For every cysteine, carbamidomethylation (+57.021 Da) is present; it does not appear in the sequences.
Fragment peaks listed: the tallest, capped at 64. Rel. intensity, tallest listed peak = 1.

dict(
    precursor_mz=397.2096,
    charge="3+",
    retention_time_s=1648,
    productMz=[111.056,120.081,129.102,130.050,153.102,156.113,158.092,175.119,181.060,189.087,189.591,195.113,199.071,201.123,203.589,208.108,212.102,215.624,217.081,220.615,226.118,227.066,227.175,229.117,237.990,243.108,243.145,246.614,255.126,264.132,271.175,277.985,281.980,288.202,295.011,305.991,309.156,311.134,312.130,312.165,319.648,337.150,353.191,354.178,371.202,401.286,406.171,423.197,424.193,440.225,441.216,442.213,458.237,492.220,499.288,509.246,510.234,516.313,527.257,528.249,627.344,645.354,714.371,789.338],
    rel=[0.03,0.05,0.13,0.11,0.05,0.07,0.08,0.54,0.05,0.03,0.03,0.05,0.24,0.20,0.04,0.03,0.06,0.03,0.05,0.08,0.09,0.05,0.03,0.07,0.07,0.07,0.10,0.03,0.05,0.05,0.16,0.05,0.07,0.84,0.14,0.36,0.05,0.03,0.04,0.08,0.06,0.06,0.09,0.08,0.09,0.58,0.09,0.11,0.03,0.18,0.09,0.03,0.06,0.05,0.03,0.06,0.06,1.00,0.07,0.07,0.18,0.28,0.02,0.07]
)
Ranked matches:
- KNQSSEDILR: confident
Bond coverage: 8 of 9
Source protein: Apoptosis-stimulating of p53 protein 2 (TP53BP2, Q13625)
Position in protein: 477-486
Protein's organism: Homo sapiens
Order not fixed by the main ion series: K1-N2
Annotated peaks:
ion	m/z
y1-NH3	158.092
y1	175.119
int. SE-CO	189.087
int. SE-H2O	199.071
int. DI-CO	201.123
int. SE	217.081
b4-H2O 2+	220.615
b2-NH3	226.118
int. IL	227.175
int. DI	229.117
int. NQ	243.108
b2	243.145
b5-H2O 2+	264.132
y2-NH3	271.175
y2	288.202
b3-H2O	353.191
b3-NH3	354.178
b3	371.202
y3	401.286
b4-H2O	440.225
b4	458.237
y4-NH3	499.288
y4	516.313
b5-H2O	527.257
y5-H2O	627.344
y5	645.354
y6-H2O	714.371
b7	789.338

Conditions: Sampled organism(s): Homo sapiens. Proteins were cut into peptides with trypsin. These are HCD spectra.